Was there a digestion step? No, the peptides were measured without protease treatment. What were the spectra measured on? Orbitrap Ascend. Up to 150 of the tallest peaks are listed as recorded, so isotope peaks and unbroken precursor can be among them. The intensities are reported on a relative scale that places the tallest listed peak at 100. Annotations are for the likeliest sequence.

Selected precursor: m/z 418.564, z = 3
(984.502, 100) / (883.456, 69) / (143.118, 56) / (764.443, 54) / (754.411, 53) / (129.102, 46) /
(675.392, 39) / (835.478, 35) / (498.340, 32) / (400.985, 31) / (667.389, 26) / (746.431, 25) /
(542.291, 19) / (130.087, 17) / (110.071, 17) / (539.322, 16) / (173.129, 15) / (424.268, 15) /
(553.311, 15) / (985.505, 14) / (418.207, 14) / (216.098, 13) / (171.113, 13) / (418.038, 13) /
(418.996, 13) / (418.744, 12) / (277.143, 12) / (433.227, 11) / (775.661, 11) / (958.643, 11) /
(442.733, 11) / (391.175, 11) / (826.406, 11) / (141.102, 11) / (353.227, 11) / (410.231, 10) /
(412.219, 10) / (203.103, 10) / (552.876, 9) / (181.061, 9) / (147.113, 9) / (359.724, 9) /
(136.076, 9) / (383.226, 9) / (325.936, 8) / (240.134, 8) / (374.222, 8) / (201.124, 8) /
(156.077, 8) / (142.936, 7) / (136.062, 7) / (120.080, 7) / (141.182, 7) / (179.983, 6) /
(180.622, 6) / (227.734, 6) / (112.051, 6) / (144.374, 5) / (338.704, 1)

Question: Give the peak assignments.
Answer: 147.113 [y1], 539.322 [y4], 754.411 [y6], 883.456 [y7], 984.502 [y8], 542.291 [y9²⁺], 171.113 [b2], 129.102 [y1-H2O], 130.087 [y1-NH3], 433.227 [y7-H2O²⁺], 143.118 [a2], 173.129 [int VT-CO], 201.124 [int VT], 216.098 [int SQ], 136.076 [immonium Y], 985.505 [y8 isotope]

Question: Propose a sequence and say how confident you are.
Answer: AVVTESQTYKK - 0.99

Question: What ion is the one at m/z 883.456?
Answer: The peak at m/z 883.456 is the ion y7, which here means the last 7 residues (ESQTYKK), charge 1+.